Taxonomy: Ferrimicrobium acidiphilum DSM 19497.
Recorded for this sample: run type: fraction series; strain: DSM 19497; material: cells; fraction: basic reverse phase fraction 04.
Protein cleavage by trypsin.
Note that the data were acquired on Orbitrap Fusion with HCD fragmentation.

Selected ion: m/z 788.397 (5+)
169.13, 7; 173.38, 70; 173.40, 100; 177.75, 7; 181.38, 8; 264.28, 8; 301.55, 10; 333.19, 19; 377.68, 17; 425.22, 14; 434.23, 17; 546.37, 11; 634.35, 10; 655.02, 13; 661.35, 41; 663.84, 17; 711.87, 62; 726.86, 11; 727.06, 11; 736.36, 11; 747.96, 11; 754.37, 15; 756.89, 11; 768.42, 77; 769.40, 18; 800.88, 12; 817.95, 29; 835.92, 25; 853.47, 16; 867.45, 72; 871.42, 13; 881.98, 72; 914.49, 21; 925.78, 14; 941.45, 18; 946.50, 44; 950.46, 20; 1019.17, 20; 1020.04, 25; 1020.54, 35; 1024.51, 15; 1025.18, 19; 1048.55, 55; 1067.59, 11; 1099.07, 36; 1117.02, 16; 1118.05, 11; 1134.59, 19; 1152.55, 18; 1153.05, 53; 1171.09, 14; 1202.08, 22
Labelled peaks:
y3 +GTR: 333.19
y12++: 661.35
y13++ +T: 711.87
y14++ +L: 768.42
y15++ +V: 817.95
y16++ +A: 853.47
y17++ +G: 881.98
y18++ +Q(+0.98): 946.50
y19++ +F: 1020.04
y20++ +G: 1048.55
y21++ +T: 1099.07
y22++ +A: 1134.59
y30+++: 1024.51
b6: 754.37
b6++: 377.68
b7 +I: 867.45
b7++: 434.23
b12++: 663.84
b13++ +W: 756.89
b15++ +SA: 835.92
b16++ +A: 871.42
b18++ +TG: 950.46
b21++ +FQ(+0.98)G: 1117.02
b22++ +A: 1152.55
b23++ +V: 1202.08
b27+++: 925.78
b6-H2O: 736.36
b7-H2O++: 425.22
b18-H2O++: 941.45
y19++ isotope: 1020.54
Peptide call: HRFDPTIPAFGSWSAATGFQ(+0.98)GAVLTGTTRPVYVDGTR, probability 90%
Molecular formula: C178H265N49O53; Theoretical neutral mass: 3936.9547 Da; Neutral mass: 3936.949 Da; Order not fixed by the main ion series: H1-T6, P8-S12, S14-A15, G26-T27, T28-D34, G35-R37